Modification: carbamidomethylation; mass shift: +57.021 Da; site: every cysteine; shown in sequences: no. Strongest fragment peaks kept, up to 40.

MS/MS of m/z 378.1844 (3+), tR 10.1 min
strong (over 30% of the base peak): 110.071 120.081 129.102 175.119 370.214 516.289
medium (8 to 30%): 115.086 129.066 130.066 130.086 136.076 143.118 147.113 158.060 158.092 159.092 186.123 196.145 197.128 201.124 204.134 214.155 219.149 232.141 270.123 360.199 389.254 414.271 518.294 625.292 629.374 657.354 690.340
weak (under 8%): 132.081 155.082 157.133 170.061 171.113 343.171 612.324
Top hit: GAQWGDEGKGK
Reliability: 0.99
Modifications: none | Precursor error: +0.4 ppm | Explained intensity: 31% | Bonds covered: 6 of 10 | Measured neutral mass: 1131.531 Da | Cleavage: one end was not made by the enzyme | Order not shown by the fragments: G1-A2, Q3-W4, G5-D6, G8-K9
Fragment matches:
147.113: y1
204.134: y2
389.254: y4
518.294: y5
690.340: y7
129.066: b2
129.102: y1-H2O
130.086: y1-NH3
186.123: y2-H2O
159.092: Imm-W

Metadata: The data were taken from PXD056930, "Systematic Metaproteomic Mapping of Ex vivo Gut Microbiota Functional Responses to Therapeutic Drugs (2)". Sample conditions: organism: human gut metagenome; material: feces (ex vivo cultured gut microbiota). The peptides result from digestion with trypsin. Measured on Orbitrap Exploris 480 (HCD).